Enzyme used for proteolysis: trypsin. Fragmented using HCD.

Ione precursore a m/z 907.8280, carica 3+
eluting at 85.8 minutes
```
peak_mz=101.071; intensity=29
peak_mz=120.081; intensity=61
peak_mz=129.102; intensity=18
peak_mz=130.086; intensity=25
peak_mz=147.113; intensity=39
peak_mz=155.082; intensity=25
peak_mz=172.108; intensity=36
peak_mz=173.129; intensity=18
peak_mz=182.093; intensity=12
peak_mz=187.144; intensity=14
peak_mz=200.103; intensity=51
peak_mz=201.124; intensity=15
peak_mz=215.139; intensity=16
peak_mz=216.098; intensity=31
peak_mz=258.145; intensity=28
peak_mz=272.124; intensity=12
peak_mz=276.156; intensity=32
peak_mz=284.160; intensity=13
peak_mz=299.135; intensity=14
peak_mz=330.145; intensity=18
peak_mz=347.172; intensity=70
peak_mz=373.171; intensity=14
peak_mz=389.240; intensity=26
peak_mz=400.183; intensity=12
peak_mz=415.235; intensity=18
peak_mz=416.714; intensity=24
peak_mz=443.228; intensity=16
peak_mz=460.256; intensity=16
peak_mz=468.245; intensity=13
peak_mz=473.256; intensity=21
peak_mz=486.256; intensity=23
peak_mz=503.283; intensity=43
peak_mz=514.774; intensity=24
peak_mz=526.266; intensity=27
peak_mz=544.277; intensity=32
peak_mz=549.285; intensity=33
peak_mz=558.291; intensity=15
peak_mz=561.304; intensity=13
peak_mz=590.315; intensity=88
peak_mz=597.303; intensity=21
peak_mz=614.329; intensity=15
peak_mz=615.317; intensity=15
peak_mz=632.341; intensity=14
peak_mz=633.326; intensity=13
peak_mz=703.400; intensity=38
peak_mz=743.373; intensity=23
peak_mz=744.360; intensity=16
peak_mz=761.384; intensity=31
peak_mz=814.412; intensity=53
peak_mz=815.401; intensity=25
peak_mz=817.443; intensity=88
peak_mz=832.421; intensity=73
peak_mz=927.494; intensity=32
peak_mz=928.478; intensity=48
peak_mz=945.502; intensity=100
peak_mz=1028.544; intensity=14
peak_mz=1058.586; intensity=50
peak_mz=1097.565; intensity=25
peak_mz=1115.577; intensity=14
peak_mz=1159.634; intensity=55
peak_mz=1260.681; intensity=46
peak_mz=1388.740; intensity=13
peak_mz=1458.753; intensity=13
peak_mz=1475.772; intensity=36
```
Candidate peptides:
1) QAFLTAEALTSISQTTLQNLSNLEK (90%)
PTMs: none
Chemical formula: C118H197N31O42
Explained intensity: 85%
Bonds covered: 21 of 24
Residues the ladder does not order: Q1-A2, T10-I12
Fragment annotation: 101.071 = a1, 120.081 = F immonium, 129.102 = y1-H2O, 130.086 = y1-NH3, 147.113 = y1, 172.108 = a2, 173.129 = internal SI-CO, 182.093 = b2-H2O, 187.144 = internal LT-CO, 200.103 = b2, 201.124 = internal SI, 215.139 = internal LT, 216.098 = internal SQ, 258.145 = y2-H2O, 272.124 = internal AEA, 276.156 = y2, 330.145 = b3-NH3, 347.172 = b3, 373.171 = internal TAEA, 389.240 = y3, 443.228 = b4-NH3, 460.256 = b4, 473.256 = y8(2+), 486.256 = y4-NH3, 503.283 = y4, 544.277 = b5-NH3, 561.304 = b5, 590.315 = y5, 614.329 = b6-H2O, 615.317 = b6-NH3, 632.341 = b6, 703.400 = y6, 743.373 = b7-H2O, 744.360 = b7-NH3, 761.384 = b7, 814.412 = b8-H2O, 815.401 = b8-NH3, 817.443 = y7, 832.421 = b8, 927.494 = b9-H2O, 928.478 = b9-NH3, 945.502 = b9, 1028.544 = b10-H2O, 1058.586 = y9, 1115.577 = b11-H2O, 1159.634 = y10, 1260.681 = y11, 1388.740 = y12, 1458.753 = y13-NH3, 1475.772 = y13